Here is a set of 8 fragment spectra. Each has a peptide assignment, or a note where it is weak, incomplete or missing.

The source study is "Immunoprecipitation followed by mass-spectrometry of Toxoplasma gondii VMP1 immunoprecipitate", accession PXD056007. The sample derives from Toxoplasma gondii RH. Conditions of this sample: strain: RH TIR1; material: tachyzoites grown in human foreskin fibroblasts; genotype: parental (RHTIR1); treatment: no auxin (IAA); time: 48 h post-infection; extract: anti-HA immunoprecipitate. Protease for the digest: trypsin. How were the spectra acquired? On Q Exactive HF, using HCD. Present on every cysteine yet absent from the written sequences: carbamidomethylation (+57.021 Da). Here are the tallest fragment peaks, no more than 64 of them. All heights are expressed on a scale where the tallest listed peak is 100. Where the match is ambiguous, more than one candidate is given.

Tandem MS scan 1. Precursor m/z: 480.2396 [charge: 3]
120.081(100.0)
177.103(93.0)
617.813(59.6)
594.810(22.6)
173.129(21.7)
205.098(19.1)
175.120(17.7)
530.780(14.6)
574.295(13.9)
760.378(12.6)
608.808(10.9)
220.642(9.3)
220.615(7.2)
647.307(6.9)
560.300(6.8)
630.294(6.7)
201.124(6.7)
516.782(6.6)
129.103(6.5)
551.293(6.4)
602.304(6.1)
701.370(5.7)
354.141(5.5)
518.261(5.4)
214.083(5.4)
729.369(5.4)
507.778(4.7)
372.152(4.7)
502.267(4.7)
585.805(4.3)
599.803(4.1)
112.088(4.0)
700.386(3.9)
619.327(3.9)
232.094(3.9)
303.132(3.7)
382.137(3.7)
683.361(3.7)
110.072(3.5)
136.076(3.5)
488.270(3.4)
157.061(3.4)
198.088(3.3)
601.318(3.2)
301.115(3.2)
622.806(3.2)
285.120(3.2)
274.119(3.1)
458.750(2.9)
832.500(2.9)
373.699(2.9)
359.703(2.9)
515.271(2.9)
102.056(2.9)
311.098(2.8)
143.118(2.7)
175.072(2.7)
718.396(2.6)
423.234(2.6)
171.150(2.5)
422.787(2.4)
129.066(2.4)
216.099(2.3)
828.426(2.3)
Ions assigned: no assignments
Peptide matches: unassigned

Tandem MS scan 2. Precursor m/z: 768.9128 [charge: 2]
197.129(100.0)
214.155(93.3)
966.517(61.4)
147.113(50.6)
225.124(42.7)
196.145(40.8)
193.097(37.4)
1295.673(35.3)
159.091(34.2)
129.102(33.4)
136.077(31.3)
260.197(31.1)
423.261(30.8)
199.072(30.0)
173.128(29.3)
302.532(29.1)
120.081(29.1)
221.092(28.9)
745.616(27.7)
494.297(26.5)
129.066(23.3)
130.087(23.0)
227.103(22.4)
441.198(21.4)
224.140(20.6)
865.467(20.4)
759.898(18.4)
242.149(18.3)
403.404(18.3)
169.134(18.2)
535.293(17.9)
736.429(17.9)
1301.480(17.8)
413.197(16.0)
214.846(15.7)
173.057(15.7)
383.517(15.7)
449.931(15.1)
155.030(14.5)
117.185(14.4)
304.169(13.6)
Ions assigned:
* 147.113 = y1
* 260.197 = y2
* 423.261 = y3
* 494.297 = y4
* 736.429 = y6
* 865.467 = y7
* 966.517 = y8
* 1295.673 = y11
* 242.149 = b2
* 129.102 = y1-H2O
* 130.087 = y1-NH3
* 224.140 = b2-H2O
* 225.124 = b2-NH3
* 441.198 = b4-NH3
* 214.155 = a2
* 136.077 = immonium Y
Peptide matches: {"QIESLTEELAYLK": "99%"}
Bonds covered: 8 of 12

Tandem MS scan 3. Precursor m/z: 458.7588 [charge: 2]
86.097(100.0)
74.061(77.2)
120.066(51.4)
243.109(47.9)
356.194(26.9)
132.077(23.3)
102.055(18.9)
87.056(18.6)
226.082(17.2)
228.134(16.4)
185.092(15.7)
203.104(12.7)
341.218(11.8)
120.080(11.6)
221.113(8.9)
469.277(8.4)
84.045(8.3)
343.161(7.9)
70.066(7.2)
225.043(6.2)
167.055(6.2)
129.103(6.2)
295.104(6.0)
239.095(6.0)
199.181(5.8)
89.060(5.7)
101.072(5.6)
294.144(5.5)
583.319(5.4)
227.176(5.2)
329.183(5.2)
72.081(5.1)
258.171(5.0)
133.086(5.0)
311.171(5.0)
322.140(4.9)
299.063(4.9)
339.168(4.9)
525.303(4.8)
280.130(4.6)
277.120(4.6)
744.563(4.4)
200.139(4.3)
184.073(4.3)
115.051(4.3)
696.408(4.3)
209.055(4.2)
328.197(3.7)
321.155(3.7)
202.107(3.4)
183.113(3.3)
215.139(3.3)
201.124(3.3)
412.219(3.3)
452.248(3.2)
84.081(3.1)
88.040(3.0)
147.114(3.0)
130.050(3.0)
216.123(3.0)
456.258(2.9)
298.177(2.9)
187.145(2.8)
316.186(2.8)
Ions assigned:
* 120.066 = y1
* 221.113 = y2
* 243.109 = b2
* 356.194 = b3
* 469.277 = b4
* 583.319 = b5
* 696.408 = b6
* 102.055 = y1-H2O
* 203.104 = y2-H2O
* 316.186 = y3-H2O
* 226.082 = b2-NH3
* 339.168 = b3-NH3
* 452.248 = b4-NH3
* 87.056 = a1
* 328.197 = a3
* 187.145 = int LT-CO
* 199.181 = int IL-CO
* 200.139 = int LN-CO
* 215.139 = int LT
* 227.176 = int IL
* 228.134 = int LN
* 311.171 = int NLT-H2O
* 329.183 = int NLT
* 341.218 = int ILN
* 74.061 = immonium T
* 84.045 = immonium Q-NH3
* 86.097 = immonium L/I
* 101.072 = immonium Q
Peptide matches: {"NQILNLTT": "99%"}
Bonds covered: 6 of 7

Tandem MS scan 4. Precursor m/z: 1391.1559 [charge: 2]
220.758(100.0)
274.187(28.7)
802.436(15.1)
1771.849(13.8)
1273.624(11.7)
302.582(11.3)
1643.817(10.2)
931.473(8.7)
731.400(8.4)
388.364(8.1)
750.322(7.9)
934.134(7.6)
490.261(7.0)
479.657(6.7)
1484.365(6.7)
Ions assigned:
* 274.187 = y2
* 490.261 = y4
* 731.400 = y6
* 802.436 = y7
* 931.473 = y8
* 1273.624 = y11
* 1643.817 = y14
* 1771.849 = y15
* 750.322 = b6
Peptide matches: {"YCGQLQM[+15.9949]IQEQIS[+27.9949]NLEAQITDVR": "35%"}

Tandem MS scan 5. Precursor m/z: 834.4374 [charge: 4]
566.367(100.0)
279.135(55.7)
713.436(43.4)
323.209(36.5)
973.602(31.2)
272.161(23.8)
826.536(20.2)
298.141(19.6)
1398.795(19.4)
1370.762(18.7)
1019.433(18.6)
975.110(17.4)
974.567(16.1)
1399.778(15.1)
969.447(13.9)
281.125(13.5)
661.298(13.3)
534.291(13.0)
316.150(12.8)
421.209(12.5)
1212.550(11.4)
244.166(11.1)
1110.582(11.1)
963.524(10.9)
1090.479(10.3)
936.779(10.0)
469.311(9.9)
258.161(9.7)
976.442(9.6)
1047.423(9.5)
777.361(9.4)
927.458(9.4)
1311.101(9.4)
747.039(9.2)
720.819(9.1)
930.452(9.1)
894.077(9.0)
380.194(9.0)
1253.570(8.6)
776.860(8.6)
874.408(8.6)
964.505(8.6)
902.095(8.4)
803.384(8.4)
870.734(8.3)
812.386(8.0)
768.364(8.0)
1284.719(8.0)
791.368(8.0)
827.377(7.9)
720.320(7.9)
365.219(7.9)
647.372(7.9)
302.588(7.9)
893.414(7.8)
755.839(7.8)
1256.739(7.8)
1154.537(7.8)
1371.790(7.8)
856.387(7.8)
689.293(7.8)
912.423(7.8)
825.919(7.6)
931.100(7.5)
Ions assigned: no assignments
Peptide matches: unassigned

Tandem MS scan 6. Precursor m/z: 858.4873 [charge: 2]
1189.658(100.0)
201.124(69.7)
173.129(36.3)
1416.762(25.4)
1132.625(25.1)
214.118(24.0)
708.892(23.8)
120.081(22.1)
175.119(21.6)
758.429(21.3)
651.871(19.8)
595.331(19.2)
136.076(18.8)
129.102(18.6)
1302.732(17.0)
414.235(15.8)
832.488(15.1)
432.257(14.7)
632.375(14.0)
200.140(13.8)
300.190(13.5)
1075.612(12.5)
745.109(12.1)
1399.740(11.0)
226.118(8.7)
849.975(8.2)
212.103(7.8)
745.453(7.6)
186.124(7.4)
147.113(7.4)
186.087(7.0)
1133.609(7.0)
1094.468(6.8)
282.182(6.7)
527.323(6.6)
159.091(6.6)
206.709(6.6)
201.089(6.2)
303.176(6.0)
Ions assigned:
* 175.119 = y1
* 432.257 = y4
* 632.375 = y6
* 745.453 = y7
* 832.488 = y8
* 1075.612 = y10
* 1132.625 = y11
* 1189.658 = y12
* 595.331 = y12++
* 1302.732 = y13
* 651.871 = y13++
* 1416.762 = y14
* 708.892 = y14++
* 758.429 = y15++
* 201.124 = b2
* 300.190 = b3
* 414.235 = b4
* 527.323 = b5
* 1399.740 = y14-NH3
* 282.182 = b3-H2O
* 173.129 = a2
* 849.975 = precursor-NH3++
* 186.124 = int VN-CO
* 214.118 = int VN
Peptide matches: {"SLVNLGGS[+27.9949]KSISISVAR": "85%"}
Bonds covered: 11 of 16

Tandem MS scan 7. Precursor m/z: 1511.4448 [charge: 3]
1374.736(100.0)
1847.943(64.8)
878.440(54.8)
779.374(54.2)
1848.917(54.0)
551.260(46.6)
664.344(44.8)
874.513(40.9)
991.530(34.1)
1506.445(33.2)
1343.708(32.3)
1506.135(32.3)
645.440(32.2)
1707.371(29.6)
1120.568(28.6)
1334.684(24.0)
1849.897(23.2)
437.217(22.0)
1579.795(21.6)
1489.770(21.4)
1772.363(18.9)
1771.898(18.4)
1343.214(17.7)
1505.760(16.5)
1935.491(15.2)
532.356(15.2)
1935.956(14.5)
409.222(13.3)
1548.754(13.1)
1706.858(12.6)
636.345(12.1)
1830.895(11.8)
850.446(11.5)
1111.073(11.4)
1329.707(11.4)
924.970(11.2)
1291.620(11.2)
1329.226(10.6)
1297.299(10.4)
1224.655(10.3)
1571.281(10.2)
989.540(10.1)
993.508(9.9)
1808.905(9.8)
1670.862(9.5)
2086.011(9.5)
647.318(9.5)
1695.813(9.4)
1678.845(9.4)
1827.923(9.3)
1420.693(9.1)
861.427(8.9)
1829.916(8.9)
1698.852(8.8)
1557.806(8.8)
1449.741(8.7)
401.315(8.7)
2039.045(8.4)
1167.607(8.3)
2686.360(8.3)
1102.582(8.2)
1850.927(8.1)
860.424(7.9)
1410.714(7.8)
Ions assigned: no assignments
Peptide matches: none found

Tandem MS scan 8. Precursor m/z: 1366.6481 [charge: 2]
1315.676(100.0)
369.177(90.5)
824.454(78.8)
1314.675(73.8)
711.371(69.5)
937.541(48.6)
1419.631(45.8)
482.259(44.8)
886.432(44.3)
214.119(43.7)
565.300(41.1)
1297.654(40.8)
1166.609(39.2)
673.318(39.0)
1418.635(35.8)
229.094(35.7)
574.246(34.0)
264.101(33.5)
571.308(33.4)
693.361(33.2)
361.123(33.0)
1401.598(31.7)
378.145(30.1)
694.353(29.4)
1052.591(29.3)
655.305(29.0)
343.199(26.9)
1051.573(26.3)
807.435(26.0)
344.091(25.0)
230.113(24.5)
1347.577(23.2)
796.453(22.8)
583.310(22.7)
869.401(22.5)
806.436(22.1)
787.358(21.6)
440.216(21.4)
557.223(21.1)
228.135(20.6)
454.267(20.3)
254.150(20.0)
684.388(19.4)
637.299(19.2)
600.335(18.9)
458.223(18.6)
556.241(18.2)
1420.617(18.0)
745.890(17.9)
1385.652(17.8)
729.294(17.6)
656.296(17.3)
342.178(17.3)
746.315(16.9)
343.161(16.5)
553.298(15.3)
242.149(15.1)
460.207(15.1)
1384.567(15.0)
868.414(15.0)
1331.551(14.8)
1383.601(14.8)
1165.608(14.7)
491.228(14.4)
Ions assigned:
* 264.101 = y2
* 378.145 = y3
* 491.228 = y4
* 1314.675 = y12
* 214.119 = b2
* 574.246 = b6
* 673.318 = b7
* 787.358 = b8
* 886.432 = b9
* 1347.577 = b13
* 1418.635 = b14
* 361.123 = y3-NH3
* 1297.654 = y12-NH3
* 556.241 = b6-H2O
* 557.223 = b6-NH3
* 655.305 = b7-H2O
* 656.296 = b7-NH3
* 868.414 = b9-H2O
* 869.401 = b9-NH3
* 1401.598 = b14-NH3
* 254.150 = int PGV
* 342.178 = int LNN
* 343.161 = int NVE
* 343.199 = int LTQ
* 369.177 = int PGVD
* 458.223 = int DLTQ
* 482.259 = int PGVDL
* 583.310 = int PGVDLT
* 1315.676 = y12 isotope
* 1419.631 = b14 isotope
Peptide matches: {"NVSTGDVNVEM[+15.9949]NAAPGVDLTQLLNNM": "90%"}
Bonds covered: 10 of 25